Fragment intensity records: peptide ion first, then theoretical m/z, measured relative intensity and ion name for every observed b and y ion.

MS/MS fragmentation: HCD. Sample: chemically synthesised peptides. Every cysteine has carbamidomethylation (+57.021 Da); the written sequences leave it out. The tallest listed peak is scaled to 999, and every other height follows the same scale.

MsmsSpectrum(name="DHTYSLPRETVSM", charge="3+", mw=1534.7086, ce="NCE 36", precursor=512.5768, data=[(150.058, 950, "y1"), (237.090, 560, "y2"), (253.093, 999, "b2"), (302.622, 3, "b5²⁺"), (354.141, 235, "b3"), (410.205, 3, "y7²⁺"), (485.741, 10, "b8²⁺"), (517.204, 36, "b4"), (550.262, 40, "b9²⁺"), (600.786, 234, "b10²⁺"), (604.236, 54, "b5"), (650.320, 51, "b11²⁺"), (693.836, 27, "b12²⁺"), (717.320, 15, "b6"), (819.403, 41, "y7"), (1099.517, 6, "b9"), (1200.564, 20, "b10")])

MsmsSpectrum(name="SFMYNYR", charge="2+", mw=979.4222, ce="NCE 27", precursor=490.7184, data=[(175.119, 26, "y1"), (235.108, 299, "b2"), (338.182, 22, "y2"), (366.148, 27, "b3"), (373.668, 49, "y5²⁺"), (447.202, 18, "y6²⁺"), (452.225, 113, "y3"), (615.289, 506, "y4"), (746.329, 999, "y5"), (893.397, 17, "y6")])

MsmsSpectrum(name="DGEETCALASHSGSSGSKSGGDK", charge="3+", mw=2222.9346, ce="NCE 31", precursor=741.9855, data=[(147.113, 149, "y1"), (173.056, 270, "b2"), (302.098, 580, "b3"), (376.183, 38, "y4"), (431.141, 192, "b4"), (463.215, 93, "y5"), (527.244, 47, "y12²⁺"), (532.189, 79, "b5"), (591.310, 38, "y6"), (595.773, 168, "y13²⁺"), (639.289, 252, "y14²⁺"), (658.265, 44, "b13²⁺"), (674.808, 654, "y15²⁺"), (731.350, 515, "y16²⁺"), (735.363, 83, "y8"), (766.869, 652, "y17²⁺"), (822.395, 47, "y9"), (846.884, 873, "y18²⁺"), (876.340, 132, "b8"), (897.408, 999, "y19²⁺"), (909.427, 46, "y10"), (961.929, 584, "y20²⁺"), (966.449, 123, "y11"), (1026.450, 73, "y21²⁺"), (1053.481, 200, "y12"), (1190.540, 54, "y13"), (1277.572, 100, "y14"), (1348.609, 43, "y15")])

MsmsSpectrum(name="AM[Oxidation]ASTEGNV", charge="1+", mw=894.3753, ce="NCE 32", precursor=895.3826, data=[(219.080, 999, "b2"), (289.151, 102, "y3"), (290.117, 697, "b3"), (377.149, 219, "b4"), (418.193, 150, "y4"), (519.241, 123, "y5"), (607.239, 144, "b6"), (677.310, 68, "y7"), (778.304, 94, "b8")])

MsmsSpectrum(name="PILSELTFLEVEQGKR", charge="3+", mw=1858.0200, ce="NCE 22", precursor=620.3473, data=[(175.119, 9, "y1"), (211.144, 226, "b2"), (244.651, 7, "y4²⁺"), (324.228, 53, "b3"), (358.706, 8, "y6²⁺"), (411.260, 7, "b4"), (423.227, 7, "y7²⁺"), (540.303, 9, "b5"), (603.828, 27, "y10²⁺"), (617.337, 30, "y5"), (660.370, 40, "y11²⁺"), (716.405, 26, "y6"), (724.891, 35, "y12²⁺"), (768.407, 298, "y13²⁺"), (824.949, 999, "y14²⁺"), (845.448, 23, "y7"), (881.491, 108, "y15²⁺"), (958.532, 7, "y8")])

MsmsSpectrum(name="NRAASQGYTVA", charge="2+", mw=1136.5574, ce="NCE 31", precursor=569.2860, data=[(189.123, 316, "y2"), (271.151, 74, "b2"), (290.171, 67, "y3"), (343.172, 123, "b7²⁺"), (413.226, 251, "b4"), (475.228, 347, "b9²⁺"), (500.258, 107, "b5"), (628.316, 558, "b6"), (685.338, 999, "b7"), (848.401, 743, "b8"), (949.449, 991, "b9")])

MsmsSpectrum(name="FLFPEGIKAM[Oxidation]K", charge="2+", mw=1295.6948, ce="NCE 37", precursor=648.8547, data=[(147.113, 122, "y1"), (261.160, 999, "b2"), (294.148, 79, "y2"), (332.197, 11, "y6²⁺"), (365.185, 150, "y3"), (396.718, 30, "y7²⁺"), (408.228, 28, "b3"), (445.244, 544, "y8²⁺"), (493.280, 216, "y4"), (518.778, 76, "y9²⁺"), (606.364, 40, "y5"), (663.386, 290, "y6"), (792.428, 197, "y7"), (889.481, 488, "y8"), (1036.550, 96, "y9")])